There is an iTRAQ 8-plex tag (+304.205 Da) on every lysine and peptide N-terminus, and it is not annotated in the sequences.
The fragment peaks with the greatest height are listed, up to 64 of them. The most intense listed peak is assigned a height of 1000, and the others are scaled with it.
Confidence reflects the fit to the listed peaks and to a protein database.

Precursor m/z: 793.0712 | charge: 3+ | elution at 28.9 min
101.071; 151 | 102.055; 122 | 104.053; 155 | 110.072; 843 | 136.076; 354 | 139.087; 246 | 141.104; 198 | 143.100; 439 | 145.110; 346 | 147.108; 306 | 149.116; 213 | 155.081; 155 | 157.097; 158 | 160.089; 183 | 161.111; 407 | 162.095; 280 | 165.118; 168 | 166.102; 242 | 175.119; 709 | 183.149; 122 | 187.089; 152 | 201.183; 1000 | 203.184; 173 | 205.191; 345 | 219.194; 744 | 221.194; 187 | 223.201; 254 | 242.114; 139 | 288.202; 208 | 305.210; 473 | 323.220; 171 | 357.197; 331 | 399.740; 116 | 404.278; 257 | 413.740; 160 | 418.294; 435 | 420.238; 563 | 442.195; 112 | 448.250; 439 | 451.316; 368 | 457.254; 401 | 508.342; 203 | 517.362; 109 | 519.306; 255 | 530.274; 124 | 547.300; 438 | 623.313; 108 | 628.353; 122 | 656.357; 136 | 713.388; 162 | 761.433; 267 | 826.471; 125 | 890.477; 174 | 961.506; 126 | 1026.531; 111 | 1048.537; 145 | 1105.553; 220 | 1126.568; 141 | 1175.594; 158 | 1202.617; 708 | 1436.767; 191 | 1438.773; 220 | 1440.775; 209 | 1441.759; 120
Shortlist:
* DVHGISMMPGSAETLPAGFR 99%
Modified residues: only the fixed ones
Monoisotopic mass: 2376.1873 Da
Precursor mass error: +1.9 ppm
Matched intensity: 44%
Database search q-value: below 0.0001
Observed mass: 2376.192 Da
Peak labels: 110.072 immonium H; 175.119 y1; 1202.617 y12; 420.238 b1; 305.210 cleaved tag; 448.250 b6-H2O^2; 547.300 y5; 457.254 b6^2; 357.197 b4^2; 761.433 y7; 519.306 b2; 1105.553 y11; 890.477 y8; 713.388 b4; 413.740 b5^2; 1175.594 b8; 104.053 immonium M; 1048.537 y10; 242.114 PGS internal; 656.357 b3; 961.506 y9; 826.471 b5; 530.274 y5-NH3; 102.055 immonium E; 442.195 PGSAE internal; 1026.531 b7-H2O

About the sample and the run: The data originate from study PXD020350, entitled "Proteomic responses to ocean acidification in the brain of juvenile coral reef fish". Material from Acanthochromis polyacanthus was analysed. Conditions of this sample: material: whole brain; time: juvenile, 5 weeks old; extract: protein, tryptic peptides, SCX fractionated; mixed channels: control and elevated CO2 (short-term, long-term, inter-generational) for sensitive and tolerant parental phenotypes. The protease used was trypsin. Spectra from Q Exactive HF.